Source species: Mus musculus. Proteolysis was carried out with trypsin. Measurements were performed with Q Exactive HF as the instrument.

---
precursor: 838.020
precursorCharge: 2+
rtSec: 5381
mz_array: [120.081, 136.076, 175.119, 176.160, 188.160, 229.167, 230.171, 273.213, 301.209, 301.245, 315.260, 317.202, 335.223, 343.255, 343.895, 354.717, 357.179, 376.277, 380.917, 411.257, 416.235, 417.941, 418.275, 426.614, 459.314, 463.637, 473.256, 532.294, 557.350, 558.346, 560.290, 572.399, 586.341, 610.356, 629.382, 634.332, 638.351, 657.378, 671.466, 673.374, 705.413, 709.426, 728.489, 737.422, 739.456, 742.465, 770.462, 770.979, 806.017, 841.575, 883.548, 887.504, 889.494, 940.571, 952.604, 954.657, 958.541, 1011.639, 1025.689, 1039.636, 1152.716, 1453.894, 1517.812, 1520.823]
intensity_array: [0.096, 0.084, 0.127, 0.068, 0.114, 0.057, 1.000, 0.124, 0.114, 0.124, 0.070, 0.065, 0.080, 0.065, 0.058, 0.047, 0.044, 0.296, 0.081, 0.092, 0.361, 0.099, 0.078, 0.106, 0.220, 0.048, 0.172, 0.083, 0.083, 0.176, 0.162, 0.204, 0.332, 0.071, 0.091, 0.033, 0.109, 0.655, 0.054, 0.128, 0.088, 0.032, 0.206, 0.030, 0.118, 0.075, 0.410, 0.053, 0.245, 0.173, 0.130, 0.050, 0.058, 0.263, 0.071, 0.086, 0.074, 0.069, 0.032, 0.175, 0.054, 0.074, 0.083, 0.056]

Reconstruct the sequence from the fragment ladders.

The precursor appears at m/z 838.020 with charge 2+; its neutral mass is 1674.025 Da.

For the b series, read from the N-terminus and start from a proton (1.007):
b1 301.209: +300.202 = A with the terminal +229.16
b2 416.235: +115.026 = D
b3 473.256: +57.021 = G
b4 586.341: +113.085 = L/I
b5 657.378: +71.037 = A
b6 770.462: +113.084 = L/I
b7 883.548: +113.086 = L/I
b8 940.571: +57.023 = G
b9 1039.636: +99.065 = V
b10 1152.716: +113.080 = L/I
Remaining mass between the last b ion and MH+ - H2O: 504.31 = a gap (could be K(+229.16) + M(+15.99), in either order)

Combined: [TMT6plex]-ADGLALLGVL{504.31}. These steps give only the mass of each gap. L stands for leucine or isoleucine, which have the same mass.

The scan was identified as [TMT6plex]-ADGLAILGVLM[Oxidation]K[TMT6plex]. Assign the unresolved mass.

The gap of 504.31 is M[Oxidation]K[TMT6plex], calculated 504.293.
The peptide's calculated mass is 1674.016 Da.

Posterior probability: 0.99
Explained peaks: 376.28 is y1, 301.21 is b1, 416.24 is b2, 473.26 is b3, 586.34 is b4, 657.38 is b5, 770.46 is b6, 883.55 is b7, 940.57 is b8, 1039.64 is b9, 1152.72 is b10, 459.31 is y2-CH4SO, 572.40 is y3-CH4SO, 671.47 is y4-CH4SO, 728.49 is y5-CH4SO, 841.58 is y6-CH4SO, 954.66 is y7-CH4SO, 1025.69 is y8-CH4SO, 273.21 is a1, 558.35 is a4, 629.38 is a5, 742.47 is a6, 1011.64 is a9, 806.02 is parent-CH4SO++, 357.18 is internal DGLA, 230.17 is whole tag
Probable co-eluting peptide: [TMT6plex]-SNEILTAIIQGMR, charge 2, m/z 837.98; its peaks: 175.12 is y1, 560.29 is b3, 673.37 is b4, 887.50 is b6, 889.49 is y8, 958.54 is b7